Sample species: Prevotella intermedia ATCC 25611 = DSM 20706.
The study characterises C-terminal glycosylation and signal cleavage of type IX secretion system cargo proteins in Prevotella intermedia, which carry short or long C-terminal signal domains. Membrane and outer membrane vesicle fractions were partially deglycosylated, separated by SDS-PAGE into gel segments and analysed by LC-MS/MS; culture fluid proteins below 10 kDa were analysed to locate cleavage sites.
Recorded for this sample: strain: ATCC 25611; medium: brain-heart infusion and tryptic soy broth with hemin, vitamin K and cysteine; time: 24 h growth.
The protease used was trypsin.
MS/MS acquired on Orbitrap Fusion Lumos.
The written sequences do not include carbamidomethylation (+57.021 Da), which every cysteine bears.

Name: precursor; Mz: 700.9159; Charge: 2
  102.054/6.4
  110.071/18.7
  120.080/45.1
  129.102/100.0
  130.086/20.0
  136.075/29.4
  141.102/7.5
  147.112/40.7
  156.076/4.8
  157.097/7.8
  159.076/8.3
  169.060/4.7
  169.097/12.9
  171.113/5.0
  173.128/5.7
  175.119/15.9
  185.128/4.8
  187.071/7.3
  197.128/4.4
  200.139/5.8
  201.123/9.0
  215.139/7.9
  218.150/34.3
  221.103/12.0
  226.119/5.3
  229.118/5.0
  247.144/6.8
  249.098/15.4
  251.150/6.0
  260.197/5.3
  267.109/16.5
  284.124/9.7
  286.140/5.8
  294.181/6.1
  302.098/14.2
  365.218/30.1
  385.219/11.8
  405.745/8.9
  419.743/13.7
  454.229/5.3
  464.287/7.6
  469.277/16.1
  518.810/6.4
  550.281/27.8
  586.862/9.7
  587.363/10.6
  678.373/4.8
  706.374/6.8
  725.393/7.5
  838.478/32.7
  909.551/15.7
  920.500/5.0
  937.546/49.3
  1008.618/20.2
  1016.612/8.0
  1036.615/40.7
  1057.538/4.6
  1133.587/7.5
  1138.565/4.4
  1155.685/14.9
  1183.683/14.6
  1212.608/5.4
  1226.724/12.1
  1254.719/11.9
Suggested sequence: LDRPVSGLVVFAK, confident, 99%
Calculated monoisotopic mass: 1399.8187 Da | Mass error: -1.1 ppm | Intensity explained: 66% | Backbone bonds with an ion: 8 of 12 | Neutral mass: 1399.817 Da
Peak identities: y1 at 147.112, y2 at 218.150, y3 at 365.218, y4 at 464.287, y10 at 1016.612, y11++ at 586.862, b2 at 229.118, b3 at 385.219, b7 at 725.393, b8 at 838.478, b8++ at 419.743, b9 at 937.546, b9++ at 469.277, b10 at 1036.615, b10++ at 518.810, b11 at 1183.683, b12 at 1254.719, y1-H2O at 129.102, y1-NH3 at 130.086, y2-H2O at 200.139, y11-NH3 at 1155.685, a2 at 201.123, a9 at 909.551, a10 at 1008.618, a12 at 1226.724, internal GL at 171.113, internal PV at 197.128, internal VF at 247.144, imm F at 120.080, y11++ iso1 at 587.363